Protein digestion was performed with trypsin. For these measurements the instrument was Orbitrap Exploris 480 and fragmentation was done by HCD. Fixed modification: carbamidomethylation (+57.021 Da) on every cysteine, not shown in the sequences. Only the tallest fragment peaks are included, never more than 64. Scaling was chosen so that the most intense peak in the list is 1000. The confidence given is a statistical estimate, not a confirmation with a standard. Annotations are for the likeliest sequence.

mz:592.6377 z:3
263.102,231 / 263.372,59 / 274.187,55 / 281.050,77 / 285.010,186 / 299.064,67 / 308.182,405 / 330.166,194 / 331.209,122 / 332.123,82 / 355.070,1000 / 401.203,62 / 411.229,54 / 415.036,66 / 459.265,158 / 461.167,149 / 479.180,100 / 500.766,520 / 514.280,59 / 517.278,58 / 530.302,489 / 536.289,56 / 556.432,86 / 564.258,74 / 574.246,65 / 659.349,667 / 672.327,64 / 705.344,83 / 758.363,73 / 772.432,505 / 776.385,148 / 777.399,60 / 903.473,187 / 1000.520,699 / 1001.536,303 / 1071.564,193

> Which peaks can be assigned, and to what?
  1000.520 y9
  659.349 y6
  500.766 y9^2
  772.432 y7
  530.302 y5
  263.102 b2
  330.166 internal SEL
  1071.564 y10
  903.473 y8
  459.265 y4
  461.167 b4-H2O
  776.385 b7
  331.209 y3
  479.180 b4
  705.344 b6
  332.123 b3-H2O
  758.363 b7-H2O
  574.246 b5-H2O
  536.289 y10^2
  274.187 y2

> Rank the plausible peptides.
DFSELLAPMLEAQGVR [0.99]

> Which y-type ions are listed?
y2, y3, y4, y5, y6, y7, y8, y9 and y10.